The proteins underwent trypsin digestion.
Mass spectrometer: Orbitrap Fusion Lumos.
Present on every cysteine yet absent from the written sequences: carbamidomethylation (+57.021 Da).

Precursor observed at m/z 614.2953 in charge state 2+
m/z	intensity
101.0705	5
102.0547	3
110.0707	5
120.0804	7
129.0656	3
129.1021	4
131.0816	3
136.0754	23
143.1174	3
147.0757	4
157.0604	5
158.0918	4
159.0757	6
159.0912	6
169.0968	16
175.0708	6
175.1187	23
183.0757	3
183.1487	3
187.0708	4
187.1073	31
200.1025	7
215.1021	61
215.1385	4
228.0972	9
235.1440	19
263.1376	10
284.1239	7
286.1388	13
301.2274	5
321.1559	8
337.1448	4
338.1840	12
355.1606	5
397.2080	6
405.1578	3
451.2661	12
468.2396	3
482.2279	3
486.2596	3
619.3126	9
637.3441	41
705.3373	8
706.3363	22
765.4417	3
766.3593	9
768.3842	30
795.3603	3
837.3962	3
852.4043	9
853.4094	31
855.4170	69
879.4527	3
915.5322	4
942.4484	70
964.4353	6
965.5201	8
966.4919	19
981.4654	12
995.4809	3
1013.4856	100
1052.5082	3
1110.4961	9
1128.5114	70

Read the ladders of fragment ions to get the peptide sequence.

Neutral precursor mass: 1226.576 Da, from m/z 614.2953 at charge 2+.

Stepping through the y ions from the C-terminus, beginning from water plus a proton (19.018):
y1 175.1187: +156.1009 = R
y2 338.1840: +163.0653 = Y
y3 451.2661: +113.0821 = L/I
y4 637.3441: +186.0780 = W
y5 768.3842: +131.0401 = M
y6 855.4170: +87.0328 = S
y7 942.4484: +87.0314 = S
y8 1013.4856: +71.0372 = A
y9 1128.5114: +115.0258 = D
Step from the final y ion to the whole peptide (MH+): 99.07 = V

b ladder, starting at 1.007 for a proton, read from the N-terminus:
b2 215.1021: +214.0948 = a gap that could be D + V
b3 286.1388: +71.0367 = A

Sequence matched: VDASSMWLYR (theoretical mass 1226.575 Da). The mass differences alone cannot distinguish L from I.

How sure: 0.99
Fragment annotation: [(131.0816, "int. AS-CO"), (136.0754, "Imm-Y"), (147.0757, "int. SS-CO"), (157.0604, "int. SS-H2O"), (158.0918, "y1-NH3"), (159.0757, "int. AS"), (159.0912, "Imm-W"), (175.0708, "int. SS"), (175.1187, "y1"), (187.0708, "int. DA"), (187.1073, "a2"), (215.1021, "b2"), (286.1388, "b3"), (321.1559, "y2-NH3"), (338.1840, "y2"), (355.1606, "b4-H2O"), (405.1578, "int. SMW"), (451.2661, "y3"), (637.3441, "y4"), (768.3842, "y5"), (855.4170, "y6"), (942.4484, "y7"), (995.4809, "y8-H2O"), (1013.4856, "y8"), (1110.4961, "y9-H2O"), (1128.5114, "y9")]